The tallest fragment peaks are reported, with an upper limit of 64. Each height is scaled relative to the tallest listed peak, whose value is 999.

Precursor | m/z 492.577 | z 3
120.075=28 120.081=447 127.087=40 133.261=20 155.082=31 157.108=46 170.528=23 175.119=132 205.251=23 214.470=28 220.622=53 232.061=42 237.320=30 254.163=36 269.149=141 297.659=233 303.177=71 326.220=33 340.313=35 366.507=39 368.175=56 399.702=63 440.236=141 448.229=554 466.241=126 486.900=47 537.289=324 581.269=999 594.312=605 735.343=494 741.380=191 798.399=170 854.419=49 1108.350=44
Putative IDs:
1. RPPDDPGFGPHQR	0.99
Monoisotopic mass: 1474.7066 Da; Share of listed intensity explained: 93%; Source protein: Disintegrin and metalloproteinase domain-containing protein 17 (ADAM17, P78536); Protein positions: 19-31; Protein's organism: Homo sapiens; Measured neutral mass: 1474.709 Da
Fragment annotation: 175.119: y1, 303.177: y2, 440.236: y3, 220.622: y3++, 537.289: y4, 269.149: y4++, 594.312: y5, 297.659: y5++, 741.380: y6, 798.399: y7, 399.702: y7++, 448.229: y8++, 254.163: b2, 466.241: b4, 581.269: b5, 735.343: b7, 368.175: b7++, 157.108: y1-H2O, 486.900: precursor-NH3+++, 127.087: internal PG-CO, 155.082: internal PG, 120.081: immonium F

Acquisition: The sample was sourced from Homo sapiens. Fragmentation was carried out by HCD.